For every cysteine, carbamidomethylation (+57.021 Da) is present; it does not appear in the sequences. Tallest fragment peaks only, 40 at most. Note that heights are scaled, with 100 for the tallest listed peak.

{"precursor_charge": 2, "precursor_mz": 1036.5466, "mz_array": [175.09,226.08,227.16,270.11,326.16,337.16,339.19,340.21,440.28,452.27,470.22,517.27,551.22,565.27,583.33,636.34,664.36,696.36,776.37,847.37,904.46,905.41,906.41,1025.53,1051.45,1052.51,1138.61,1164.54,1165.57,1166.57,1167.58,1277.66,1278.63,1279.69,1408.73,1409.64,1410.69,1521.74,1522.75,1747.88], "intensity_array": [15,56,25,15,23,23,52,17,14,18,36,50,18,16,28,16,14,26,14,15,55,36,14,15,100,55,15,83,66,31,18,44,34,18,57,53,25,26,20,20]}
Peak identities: [(175.09, "y1"), (517.27, "y4"), (776.37, "y7"), (847.37, "y8"), (904.46, "y9"), (1051.45, "y10"), (1164.54, "y11"), (1277.66, "y12"), (1408.73, "y13"), (1521.74, "y14"), (326.16, "b3"), (551.22, "b5"), (664.36, "b6"), (636.34, "a6"), (696.36, "y13-H2O++ or y13-NH3++"), (905.41, "y9 iso1"), (1052.51, "y10 iso1"), (1165.57, "y11 iso1"), (1278.63, "y12 iso1"), (1409.64, "y13 iso1"), (1522.75, "y14 iso1")]
Best match: VPEPQIMIIFGASGDLTQR - confident
Modified residues: none
Elemental formula: C92H150N24O28S
Calculated monoisotopic mass: 2071.0772 Da
Matched intensity: 64%
Bonds covered: 11 of 18
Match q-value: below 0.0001
Protein: Glucose-6-phosphate 1-dehydrogenase (zwf, Q118F3)
Location: 18-36
Measured neutral mass: 2071.079 Da
Residues whose order the peaks leave open: V1-E3, P4-Q5, S13-D15, L16-Q18

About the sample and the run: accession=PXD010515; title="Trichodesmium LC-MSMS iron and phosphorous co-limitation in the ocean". The origin of the sample is Trichodesmium erythraeum IMS101. The sample: strain: IMS101. Proteins were cut into peptides with trypsin. Instrument of acquisition: Orbitrap Fusion. Fragment tolerance: 0.5 m/z.